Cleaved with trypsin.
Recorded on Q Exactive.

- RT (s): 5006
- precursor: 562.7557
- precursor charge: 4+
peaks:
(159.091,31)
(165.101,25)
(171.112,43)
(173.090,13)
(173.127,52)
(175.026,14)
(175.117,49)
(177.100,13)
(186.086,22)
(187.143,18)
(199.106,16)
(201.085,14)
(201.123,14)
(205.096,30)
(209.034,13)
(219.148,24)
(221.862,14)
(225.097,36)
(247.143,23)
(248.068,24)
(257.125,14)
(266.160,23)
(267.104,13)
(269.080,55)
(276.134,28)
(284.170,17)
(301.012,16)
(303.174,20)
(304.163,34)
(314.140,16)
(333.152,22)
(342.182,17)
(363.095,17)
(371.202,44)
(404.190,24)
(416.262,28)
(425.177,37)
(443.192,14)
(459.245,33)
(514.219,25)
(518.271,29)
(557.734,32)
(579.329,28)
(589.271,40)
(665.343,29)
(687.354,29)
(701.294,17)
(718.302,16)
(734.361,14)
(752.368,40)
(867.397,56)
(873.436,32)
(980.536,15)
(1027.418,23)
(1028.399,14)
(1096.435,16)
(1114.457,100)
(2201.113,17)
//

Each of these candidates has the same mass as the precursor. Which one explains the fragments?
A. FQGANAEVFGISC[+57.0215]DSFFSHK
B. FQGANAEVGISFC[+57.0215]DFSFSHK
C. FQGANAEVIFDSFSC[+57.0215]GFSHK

A
Count of matched b and y ions: 15 for A, 12 for B and 8 for C.

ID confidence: 0.99
Annotation: 1114.457 [y9], 867.397 [y7], 371.202 [y3], 752.368 [y6], 589.271 [b6], 304.163 [internal-VFG], 557.734 [y9^2], 665.343 [y5], 518.271 [y4], 276.134 [b2], 514.219 [y8^2], 404.190 [b4], 266.160 [y2-H2O], 1027.418 [y8], 333.152 [b3], 701.294 [b7-NH3], 363.095 [internal-SC[+57.0215]D], 284.170 [y2], 1096.435 [y9-H2O], 718.302 [b7], 257.125 [internal-QGA], 734.361 [y6-H2O], 177.100 [y3-H2O^2]